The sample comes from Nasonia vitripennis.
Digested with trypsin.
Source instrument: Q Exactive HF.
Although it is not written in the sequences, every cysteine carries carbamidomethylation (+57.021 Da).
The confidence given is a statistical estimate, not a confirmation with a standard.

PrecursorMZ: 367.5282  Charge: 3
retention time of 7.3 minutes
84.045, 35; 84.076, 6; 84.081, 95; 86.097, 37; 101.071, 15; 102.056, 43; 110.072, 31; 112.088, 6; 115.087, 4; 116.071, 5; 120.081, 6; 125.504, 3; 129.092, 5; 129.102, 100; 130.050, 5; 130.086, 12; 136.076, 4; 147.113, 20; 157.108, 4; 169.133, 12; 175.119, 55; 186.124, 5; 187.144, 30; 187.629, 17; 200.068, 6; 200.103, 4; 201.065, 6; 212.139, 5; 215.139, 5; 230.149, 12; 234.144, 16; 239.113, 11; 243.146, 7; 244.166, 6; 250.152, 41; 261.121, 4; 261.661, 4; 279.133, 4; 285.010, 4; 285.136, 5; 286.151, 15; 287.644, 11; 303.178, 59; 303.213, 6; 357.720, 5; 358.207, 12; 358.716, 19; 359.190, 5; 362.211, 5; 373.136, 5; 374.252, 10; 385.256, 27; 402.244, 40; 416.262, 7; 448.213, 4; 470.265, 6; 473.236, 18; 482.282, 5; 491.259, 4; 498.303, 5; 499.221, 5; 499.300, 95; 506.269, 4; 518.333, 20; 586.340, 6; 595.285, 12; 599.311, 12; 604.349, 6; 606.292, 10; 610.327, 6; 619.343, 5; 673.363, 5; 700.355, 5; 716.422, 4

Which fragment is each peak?
84.045 (imm(E-H2O)) | 84.081 (imm(K-NH3)) | 101.071 (imm(Q)) | 102.056 (imm(E)) | 112.088 (imm(R-NH3)) | 157.108 (y1-H2O+) | 175.119 (y1+) | 212.139 (b2-H2O+) | 230.149 (b2+) | 250.152 (y4++) | 286.151 (y2-NH3+) | 303.178 (y2+) | 358.207 (b3+) | 373.136 (internal-QDE) | 402.244 (y3+) | 473.236 (b4+) | 491.259 (y8-H2O++) | 499.300 (y4+) | 610.327 (y5-H2O+)

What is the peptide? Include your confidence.
TKQDEPVQR 0.98